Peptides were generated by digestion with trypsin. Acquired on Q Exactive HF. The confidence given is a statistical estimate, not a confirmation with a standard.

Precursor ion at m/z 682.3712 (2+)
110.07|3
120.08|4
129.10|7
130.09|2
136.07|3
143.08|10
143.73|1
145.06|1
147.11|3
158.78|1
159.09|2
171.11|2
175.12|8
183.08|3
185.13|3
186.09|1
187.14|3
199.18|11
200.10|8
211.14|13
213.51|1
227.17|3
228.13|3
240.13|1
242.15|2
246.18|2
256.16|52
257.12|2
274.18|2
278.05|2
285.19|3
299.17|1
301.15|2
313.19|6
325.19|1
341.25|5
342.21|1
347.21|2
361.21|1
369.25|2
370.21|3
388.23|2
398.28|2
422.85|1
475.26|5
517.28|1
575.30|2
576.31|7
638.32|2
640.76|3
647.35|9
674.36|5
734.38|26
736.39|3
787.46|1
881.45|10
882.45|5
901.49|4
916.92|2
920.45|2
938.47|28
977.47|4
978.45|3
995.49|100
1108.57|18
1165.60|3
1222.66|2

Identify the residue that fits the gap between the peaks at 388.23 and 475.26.
The gap is 87.03, which matches serine (S), residue mass 87.03.

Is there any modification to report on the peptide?
Nope.

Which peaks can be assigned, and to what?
[(175.12, "y1+ +R"), (274.18, "y2+ +V"), (388.23, "y3+ +N"), (475.26, "y4+ +S"), (576.31, "y5+ +T"), (647.35, "y6+ +A"), (734.38, "y7+ +S"), (881.45, "y8+ +F"), (938.47, "y9+ +G"), (995.49, "y10+ +G"), (1108.57, "y11+ +I"), (143.08, "b2+ +AA"), (256.16, "b3+ +L"), (369.25, "b4+ +I"), (977.47, "y10-H2O+"), (341.25, "a4+"), (171.11, "internal IG"), (185.13, "internal AL"), (199.18, "internal LI-CO"), (227.17, "internal LI"), (228.13, "internal IGG"), (301.15, "internal SNV"), (120.08, "imm. F")]

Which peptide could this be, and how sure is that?
AALIGGFSATSNVR
ID confidence: 0.99

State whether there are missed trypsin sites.
None were missed.